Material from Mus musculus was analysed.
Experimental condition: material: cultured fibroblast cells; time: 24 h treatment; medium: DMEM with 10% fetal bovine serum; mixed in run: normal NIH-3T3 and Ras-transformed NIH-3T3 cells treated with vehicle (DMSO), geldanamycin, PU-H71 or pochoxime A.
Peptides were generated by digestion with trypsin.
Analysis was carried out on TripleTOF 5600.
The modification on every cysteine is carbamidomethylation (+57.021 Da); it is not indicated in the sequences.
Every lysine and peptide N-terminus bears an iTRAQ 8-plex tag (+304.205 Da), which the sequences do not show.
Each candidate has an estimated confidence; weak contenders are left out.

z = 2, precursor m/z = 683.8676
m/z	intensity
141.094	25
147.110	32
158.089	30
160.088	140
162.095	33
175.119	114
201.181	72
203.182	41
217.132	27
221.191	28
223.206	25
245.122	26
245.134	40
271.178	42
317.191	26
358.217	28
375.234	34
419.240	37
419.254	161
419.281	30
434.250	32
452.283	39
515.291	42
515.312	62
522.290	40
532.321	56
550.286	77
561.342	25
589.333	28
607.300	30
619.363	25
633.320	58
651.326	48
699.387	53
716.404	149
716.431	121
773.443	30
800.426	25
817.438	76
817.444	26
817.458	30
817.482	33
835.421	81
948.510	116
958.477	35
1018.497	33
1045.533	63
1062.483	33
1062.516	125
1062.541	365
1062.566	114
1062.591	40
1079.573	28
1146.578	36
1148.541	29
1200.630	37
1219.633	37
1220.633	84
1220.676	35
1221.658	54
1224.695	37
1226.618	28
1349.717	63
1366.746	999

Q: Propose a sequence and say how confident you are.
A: NMTPSPFLR 0.99

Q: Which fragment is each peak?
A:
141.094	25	?
147.110	32	?
158.089	30	?
160.088	140	?
162.095	33	?
175.119	114	y1
201.181	72	?
203.182	41	?
217.132	27	?
221.191	28	?
223.206	25	?
245.122	26	?
245.134	40	?
271.178	42	y2-NH3
317.191	26	?
358.217	28	?
375.234	34	?
419.240	37	?
419.254	161	b1
419.281	30	?
434.250	32	?
452.283	39	?
515.291	42	y4-NH3
515.312	62	?
522.290	40	?
532.321	56	y4
550.286	77	b2
561.342	25	?
589.333	28	?
607.300	30	?
619.363	25	y5
633.320	58	?
651.326	48	?
699.387	53	y6-NH3
716.404	149	y6
716.431	121	?
773.443	30	?
800.426	25	y7-NH3
817.438	76	?
817.444	26	?
817.458	30	y7
817.482	33	?
835.421	81	b5
948.510	116	y8
958.477	35	?
1018.497	33	?
1045.533	63	?
1062.483	33	?
1062.516	125	b7-NH3
1062.541	365	?
1062.566	114	?
1062.591	40	?
1079.573	28	?
1146.578	36	?
1148.541	29	?
1200.630	37	?
1219.633	37	?
1220.633	84	?
1220.676	35	?
1221.658	54	?
1224.695	37	?
1226.618	28	?
1349.717	63	?
1366.746	999	p

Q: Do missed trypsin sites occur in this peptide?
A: Count: 0.

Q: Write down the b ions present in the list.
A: b1, b2 and b5.

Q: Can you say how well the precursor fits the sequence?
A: Calculation gives m/z 683.8764, hence an error of -12.8 ppm.